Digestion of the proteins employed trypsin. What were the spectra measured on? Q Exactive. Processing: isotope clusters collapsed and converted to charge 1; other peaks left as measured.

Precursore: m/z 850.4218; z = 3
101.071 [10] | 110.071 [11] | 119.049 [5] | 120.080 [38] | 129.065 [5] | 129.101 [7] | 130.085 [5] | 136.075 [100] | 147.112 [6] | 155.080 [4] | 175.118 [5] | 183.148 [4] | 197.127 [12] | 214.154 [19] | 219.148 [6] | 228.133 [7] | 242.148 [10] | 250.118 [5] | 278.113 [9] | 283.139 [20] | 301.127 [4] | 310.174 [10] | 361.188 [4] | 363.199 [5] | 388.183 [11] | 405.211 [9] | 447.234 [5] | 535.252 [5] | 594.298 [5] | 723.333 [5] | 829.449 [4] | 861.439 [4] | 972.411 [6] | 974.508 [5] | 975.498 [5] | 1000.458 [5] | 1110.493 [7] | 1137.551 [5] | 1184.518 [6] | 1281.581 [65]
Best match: QLYFVNLGGYLPGQFEEFHYK
Match probability: 90%
Close rivals: n/a
Modified residues: none
Formula: C124H169N27O32
Theoretical neutral mass: 2548.2427 Da
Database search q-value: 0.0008
Measured neutral mass: 2548.244 Da
Stretches of unproven order: Q1-L2, F4-L11, G13-E16
Matched peaks:
101.071 [10] a_1 | 110.071 [11] immonium H | 119.049 [5] unknown | 120.080 [38] immonium F | 129.065 [5] unknown | 129.101 [7] y_1-18 | 130.085 [5] y_1-17 | 136.075 [100] immonium Y | 147.112 [6] y_1 | 155.080 [4] internal PG | 175.118 [5] unknown | 183.148 [4] unknown | 197.127 [12] unknown | 214.154 [19] a_2 | 219.148 [6] unknown | 228.133 [7] internal NL | 242.148 [10] b_2 | 250.118 [5] unknown | 278.113 [9] internal GGY | 283.139 [20] internal PGQ | 301.127 [4] internal HY | 310.174 [10] y_2 | 361.188 [4] internal FVN | 363.199 [5] unknown | 388.183 [11] b_3-17 | 405.211 [9] b_3 | 447.234 [5] y_3 | 535.252 [5] b_4-17 | 594.298 [5] y_4 | 723.333 [5] y_5 | 829.449 [4] unknown | 861.439 [4] b_7-17 | 972.411 [6] unknown | 974.508 [5] b_9-18 | 975.498 [5] unknown | 1000.458 [5] unknown | 1110.493 [7] y_8-17 | 1137.551 [5] unknown | 1184.518 [6] y_9 | 1281.581 [65] y_10